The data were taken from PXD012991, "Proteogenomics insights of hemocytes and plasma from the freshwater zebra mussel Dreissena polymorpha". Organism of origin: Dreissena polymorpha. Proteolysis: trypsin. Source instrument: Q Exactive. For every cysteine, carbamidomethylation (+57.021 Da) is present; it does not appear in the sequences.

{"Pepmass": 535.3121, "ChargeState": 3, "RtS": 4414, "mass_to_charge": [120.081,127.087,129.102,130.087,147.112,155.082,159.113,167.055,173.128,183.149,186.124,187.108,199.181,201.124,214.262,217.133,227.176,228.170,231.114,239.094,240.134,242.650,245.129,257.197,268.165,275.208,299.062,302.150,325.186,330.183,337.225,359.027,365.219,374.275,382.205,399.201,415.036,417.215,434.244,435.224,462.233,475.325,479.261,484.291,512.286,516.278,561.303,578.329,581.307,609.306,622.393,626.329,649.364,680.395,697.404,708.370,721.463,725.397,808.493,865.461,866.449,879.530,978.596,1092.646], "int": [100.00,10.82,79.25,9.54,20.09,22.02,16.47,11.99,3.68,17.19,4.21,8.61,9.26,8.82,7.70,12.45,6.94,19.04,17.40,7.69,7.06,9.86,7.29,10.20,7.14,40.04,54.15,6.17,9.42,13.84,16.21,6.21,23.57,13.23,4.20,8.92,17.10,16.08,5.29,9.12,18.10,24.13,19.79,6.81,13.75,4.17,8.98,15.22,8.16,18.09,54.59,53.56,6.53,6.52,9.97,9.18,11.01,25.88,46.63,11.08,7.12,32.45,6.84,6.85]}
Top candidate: FPGPINVASVFTVKK - 95%
PTMs: none; Precursor error: +0.7 ppm; Share of listed intensity explained: 75%; Bonds covered: 13 of 14; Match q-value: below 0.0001
Labelled peaks: 120.081 F immonium | 127.087 int(PG-CO) | 129.102 y1-H2O | 130.087 y1-NH3 | 147.112 y1 | 155.082 int(PG) | 159.113 int(SV-CO) | 173.128 int(TV-CO) | 187.108 int(SV) | 201.124 int(TV) | 217.133 a2 | 228.170 int(VK) | 245.129 b2 | 257.197 y2-H2O | 268.165 int(GPI) | 275.208 y2 | 302.150 b3 | 325.186 int(PIN) | 365.219 int(PGPI) | 374.275 y3 | 399.201 b4 | 435.224 int(SVFT) | 475.325 y4 | 479.261 int(PGPIN) | 484.291 a5 | 512.286 b5 | 578.329 int(PGPINV) | 609.306 b6-NH3 | 622.393 y5 | 626.329 b6 | 680.395 y13^2 | 697.404 a7 | 708.370 b7-NH3 | 721.463 y6 | 725.397 b7 | 808.493 y7 | 865.461 b9-H2O | 866.449 b9-NH3 | 879.530 y8 | 978.596 y9 | 1092.646 y10